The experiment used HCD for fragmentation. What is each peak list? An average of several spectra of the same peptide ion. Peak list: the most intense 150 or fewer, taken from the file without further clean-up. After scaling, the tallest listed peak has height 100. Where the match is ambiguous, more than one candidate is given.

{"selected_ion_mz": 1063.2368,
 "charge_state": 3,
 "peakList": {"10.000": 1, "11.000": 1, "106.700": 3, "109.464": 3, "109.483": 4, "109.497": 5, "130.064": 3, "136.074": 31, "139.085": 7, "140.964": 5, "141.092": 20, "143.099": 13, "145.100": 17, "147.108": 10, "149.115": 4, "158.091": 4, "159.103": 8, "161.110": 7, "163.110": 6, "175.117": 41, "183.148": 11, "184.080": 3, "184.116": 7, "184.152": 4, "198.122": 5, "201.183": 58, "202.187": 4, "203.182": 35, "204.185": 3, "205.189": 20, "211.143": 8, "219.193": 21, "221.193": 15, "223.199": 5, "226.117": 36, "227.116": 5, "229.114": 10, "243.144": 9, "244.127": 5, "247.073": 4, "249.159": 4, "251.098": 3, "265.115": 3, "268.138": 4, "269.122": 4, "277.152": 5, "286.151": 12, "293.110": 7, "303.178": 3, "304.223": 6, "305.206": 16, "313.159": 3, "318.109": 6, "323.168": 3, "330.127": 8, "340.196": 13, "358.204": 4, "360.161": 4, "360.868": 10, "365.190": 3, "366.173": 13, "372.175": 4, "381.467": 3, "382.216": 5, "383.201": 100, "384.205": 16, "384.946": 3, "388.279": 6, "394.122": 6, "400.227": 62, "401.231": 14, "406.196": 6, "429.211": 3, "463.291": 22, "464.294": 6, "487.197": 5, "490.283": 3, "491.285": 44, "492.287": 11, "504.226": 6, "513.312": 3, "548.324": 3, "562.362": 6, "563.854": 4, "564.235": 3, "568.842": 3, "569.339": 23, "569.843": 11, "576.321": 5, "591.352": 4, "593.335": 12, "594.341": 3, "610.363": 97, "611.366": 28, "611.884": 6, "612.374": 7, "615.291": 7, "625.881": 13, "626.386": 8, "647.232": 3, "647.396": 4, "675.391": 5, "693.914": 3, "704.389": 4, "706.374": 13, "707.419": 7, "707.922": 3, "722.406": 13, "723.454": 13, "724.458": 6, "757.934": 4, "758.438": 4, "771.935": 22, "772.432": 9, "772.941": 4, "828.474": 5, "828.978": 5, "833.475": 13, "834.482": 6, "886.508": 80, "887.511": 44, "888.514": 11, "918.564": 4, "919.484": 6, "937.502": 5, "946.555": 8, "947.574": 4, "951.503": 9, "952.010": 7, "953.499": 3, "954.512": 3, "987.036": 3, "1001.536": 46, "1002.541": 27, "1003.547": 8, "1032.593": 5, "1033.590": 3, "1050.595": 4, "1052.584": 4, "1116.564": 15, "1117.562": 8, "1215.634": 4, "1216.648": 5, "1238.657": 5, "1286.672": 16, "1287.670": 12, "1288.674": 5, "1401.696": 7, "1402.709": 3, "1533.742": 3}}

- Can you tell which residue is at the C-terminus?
  Arginine, R.

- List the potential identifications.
  [iTRAQ8plex]-WVDK[iTRAQ8plex]IYELMDAVDDYIPIPQR
Confidence: almost certain, 99%

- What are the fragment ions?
  y3-NH3 383.201, y5 610.363, y7 886.508, y3 400.227, y8 1001.536, y7 13C 887.511, b1 491.285, y1 175.117, internal-PQ 226.117, imm. Y 136.074, y5 13C 611.366, y8 13C 1002.541, b4^2 569.339, b7^2 771.935, a1 463.291, y3-NH3 13C 384.205, y11 1286.672, whole tag 305.206, y9 1116.564, y3 13C 401.231, y6 723.454, b5^2 625.881, y11 13C 1287.670, y5-NH3 593.335, y2-NH3 286.151, internal-IP-CO 183.148, b4^2 13C 569.843, y7 13C2 888.514, b1 13C 492.287, b10^2 951.503, b7^2 13C 772.432, internal-VDD 330.127, y8 13C2 1003.547, b5^2 13C 626.386, y9 13C 1117.562, internal-IP 211.143, y5 13C2 612.374, b6^2 707.419, b10^2 13C 952.010, y12 1401.696, internal-YE 293.110, internal-MDA 318.109, y6 13C 724.458, internal-IYE 406.196, internal-DDY 394.122, a2 562.362, a1 13C 464.294, internal-PQ-CO 198.122, internal-PQ 13C 227.116, b8^2 828.474, y11 13C2 1288.674, b8^2 13C 828.978, y10 13C 1216.648, internal-IY 277.152, y3-H2O 382.216, y10 1215.634, b7^2 13C2 772.941, internal-MD 247.073, y1-NH3 158.091, internal-IY-CO 249.159, internal-IP-CO 13C 184.152, internal-LMD 360.161, internal-VDK[iTRAQ8plex] 647.396, y12 13C 1402.709, b6^2 13C 707.922, y2 303.178, y5-NH3 13C 594.341, y4 513.312, internal-YE-CO 265.115, b11^2 987.036, internal-DK[iTRAQ8plex] 548.324